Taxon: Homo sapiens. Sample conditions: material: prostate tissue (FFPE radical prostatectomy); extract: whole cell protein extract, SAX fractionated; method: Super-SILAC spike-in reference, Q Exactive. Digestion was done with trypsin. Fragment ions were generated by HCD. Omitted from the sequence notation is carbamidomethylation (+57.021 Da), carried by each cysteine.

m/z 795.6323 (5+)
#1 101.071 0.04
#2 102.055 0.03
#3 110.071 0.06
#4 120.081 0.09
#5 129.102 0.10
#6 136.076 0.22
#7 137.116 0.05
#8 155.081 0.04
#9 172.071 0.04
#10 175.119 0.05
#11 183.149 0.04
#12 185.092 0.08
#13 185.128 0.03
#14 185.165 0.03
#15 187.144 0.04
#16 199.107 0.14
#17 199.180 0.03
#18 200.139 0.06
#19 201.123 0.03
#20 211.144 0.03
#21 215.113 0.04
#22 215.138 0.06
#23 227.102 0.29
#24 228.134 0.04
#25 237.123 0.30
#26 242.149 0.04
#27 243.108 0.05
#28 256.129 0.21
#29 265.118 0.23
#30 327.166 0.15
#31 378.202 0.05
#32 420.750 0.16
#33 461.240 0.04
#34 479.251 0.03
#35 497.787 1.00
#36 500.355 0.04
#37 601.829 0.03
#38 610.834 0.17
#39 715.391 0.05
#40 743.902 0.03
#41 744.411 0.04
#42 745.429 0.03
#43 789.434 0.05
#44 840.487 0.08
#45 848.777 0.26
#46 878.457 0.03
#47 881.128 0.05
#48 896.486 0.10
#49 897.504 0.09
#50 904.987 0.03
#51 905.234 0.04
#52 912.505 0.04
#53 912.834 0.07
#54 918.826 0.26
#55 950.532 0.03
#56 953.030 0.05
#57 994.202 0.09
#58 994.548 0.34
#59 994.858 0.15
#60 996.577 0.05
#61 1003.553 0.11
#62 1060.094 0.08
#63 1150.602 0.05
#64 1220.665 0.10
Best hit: [+43.0058]-AAAAKPNNLSLVVHGPGDLRLENYPIPEPGPNEVLLR, probability 90%
Molecular formula: C177H285N51O53
Monoisotopic mass: 3973.1174 Da
Mass error: +1.9 ppm
Bond coverage: 12 of 36
Protein: Sorbitol dehydrogenase (SORD, Q00796)
Measured neutral mass: 3973.125 Da
Assigned peaks:
497.79: y9^2+
227.10: internal PE
918.83: b26^3+
848.78: b24^3+
136.08: imm(Y)
610.83: y11^2+
420.75: y7^2+
199.11: internal PE-28
1220.67: y11
994.20: b28^3+
897.50: y8
840.49: y7
110.07: imm(H)
200.14: internal AK
881.13: b25^3+
175.12: y1
715.39: b14^2+
744.41: y34^5+
155.08: internal GP
183.15: internal PI-28
228.13: internal NL
500.36: y4
601.83: y11-18^2+
878.46: b18^2+
743.90: b15^2+
102.06: imm(E)
211.14: internal PI
201.12: internal LS